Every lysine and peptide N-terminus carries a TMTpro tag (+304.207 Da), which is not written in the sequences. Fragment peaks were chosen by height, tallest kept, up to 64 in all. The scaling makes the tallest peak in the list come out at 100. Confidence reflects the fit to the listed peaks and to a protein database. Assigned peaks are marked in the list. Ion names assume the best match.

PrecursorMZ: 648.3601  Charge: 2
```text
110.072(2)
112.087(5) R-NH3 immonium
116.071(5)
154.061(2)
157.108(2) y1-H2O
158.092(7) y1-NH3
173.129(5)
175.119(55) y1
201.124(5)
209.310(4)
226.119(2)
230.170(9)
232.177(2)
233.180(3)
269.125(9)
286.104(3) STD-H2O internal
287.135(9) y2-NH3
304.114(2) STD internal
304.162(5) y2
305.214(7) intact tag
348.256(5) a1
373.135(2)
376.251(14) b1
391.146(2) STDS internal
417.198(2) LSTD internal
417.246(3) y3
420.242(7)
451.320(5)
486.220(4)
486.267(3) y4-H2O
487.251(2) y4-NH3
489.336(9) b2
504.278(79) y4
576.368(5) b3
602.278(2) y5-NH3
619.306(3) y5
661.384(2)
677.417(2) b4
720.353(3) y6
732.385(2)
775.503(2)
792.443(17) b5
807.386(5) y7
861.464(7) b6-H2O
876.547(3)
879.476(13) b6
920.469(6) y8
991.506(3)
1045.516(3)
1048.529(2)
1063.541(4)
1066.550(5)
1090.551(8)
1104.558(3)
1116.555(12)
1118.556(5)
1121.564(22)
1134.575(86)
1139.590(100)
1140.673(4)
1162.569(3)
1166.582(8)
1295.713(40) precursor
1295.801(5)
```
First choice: ALSTDSIER (near certain)
Elemental formula: C48[13C]7H95N13[15N]2O20
Monoisotopic mass: 1294.7053 Da
Matched intensity: 48%
Bond coverage: 8 of 8
From protein: [Pyruvate dehydrogenase (acetyl-transferring)] kinase isozyme 1, mitochondrial (PDK1, Q15118)
Location: 391-399
Observed mass: 1294.706 Da

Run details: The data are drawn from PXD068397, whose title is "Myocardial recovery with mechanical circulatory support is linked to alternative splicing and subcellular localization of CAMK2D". organism=Homo sapiens. The digesting enzyme was trypsin. The instrument used was Q Exactive HF-X. Fragment peaks have been charge-reduced to 1+ wherever their charge could be determined.